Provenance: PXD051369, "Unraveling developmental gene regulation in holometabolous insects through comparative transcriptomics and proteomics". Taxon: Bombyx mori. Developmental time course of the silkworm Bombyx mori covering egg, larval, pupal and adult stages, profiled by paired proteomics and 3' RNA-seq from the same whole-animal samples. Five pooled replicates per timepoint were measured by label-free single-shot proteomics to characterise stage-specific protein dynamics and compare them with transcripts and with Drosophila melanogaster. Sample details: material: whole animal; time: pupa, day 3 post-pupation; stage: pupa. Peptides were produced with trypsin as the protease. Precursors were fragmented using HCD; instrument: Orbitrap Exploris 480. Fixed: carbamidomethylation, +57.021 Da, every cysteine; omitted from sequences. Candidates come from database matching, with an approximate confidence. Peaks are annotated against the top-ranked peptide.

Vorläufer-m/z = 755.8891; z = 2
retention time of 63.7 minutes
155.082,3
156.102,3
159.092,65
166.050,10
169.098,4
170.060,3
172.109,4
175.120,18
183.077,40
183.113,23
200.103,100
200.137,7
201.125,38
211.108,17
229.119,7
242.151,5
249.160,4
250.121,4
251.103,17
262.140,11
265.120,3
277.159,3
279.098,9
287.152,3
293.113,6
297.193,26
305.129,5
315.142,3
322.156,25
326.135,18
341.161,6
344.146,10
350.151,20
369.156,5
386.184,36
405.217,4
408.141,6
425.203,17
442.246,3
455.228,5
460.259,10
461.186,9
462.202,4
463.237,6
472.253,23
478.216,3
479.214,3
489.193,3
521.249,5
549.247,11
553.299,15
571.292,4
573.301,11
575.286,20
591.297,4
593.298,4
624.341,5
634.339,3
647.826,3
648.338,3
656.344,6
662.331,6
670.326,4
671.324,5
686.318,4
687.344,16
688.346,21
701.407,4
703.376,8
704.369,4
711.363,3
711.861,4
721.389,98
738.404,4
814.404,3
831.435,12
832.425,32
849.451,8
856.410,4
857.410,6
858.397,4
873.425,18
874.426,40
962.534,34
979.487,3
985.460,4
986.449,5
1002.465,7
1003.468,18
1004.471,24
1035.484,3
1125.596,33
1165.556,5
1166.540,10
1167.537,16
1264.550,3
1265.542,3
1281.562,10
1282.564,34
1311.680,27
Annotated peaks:
262.140,y(2) +DK
425.203,y(3) +Y
553.299,y(4) +K
624.341,y(5) +A
721.389,y(6) +P
849.451,y(7) +Q
962.534,y(8) +L
1125.596,y(9) +Y
1311.680,y(10) +W
656.344,y(10)++
200.103,b(2) +AQ
386.184,b(3) +W
549.247,b(4) +Y
662.331,b(5) +L
703.376,y(6)-H2O
704.369,y(6)-NH3
831.435,y(7)-H2O
832.425,y(7)-NH3
647.826,y(10)-NH3++
711.363,y(11)-H2O++
711.861,y(11)-NH3++
183.077,b(2)-NH3
369.156,b(3)-NH3
172.109,a(2)
521.249,a(4)
634.339,a(5)
169.098,PA internal
242.151,LQ internal
251.103,YD-CO internal
279.098,YD internal
297.193,PAK internal
322.156,WY-CO internal
350.151,WY internal
405.217,YLQ internal
460.259,PAKY internal
463.237,WYL internal
575.286,PAKYD internal
591.297,QWYL internal
159.092,Imm-W
Peptide: AQWYLQPAKYDK
Conf.: 0.99
Could also be: nothing close
Molecular formula: C72H103N17O19; Mass error: +1.3 ppm; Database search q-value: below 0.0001; Precursor neutral mass: 1509.764 Da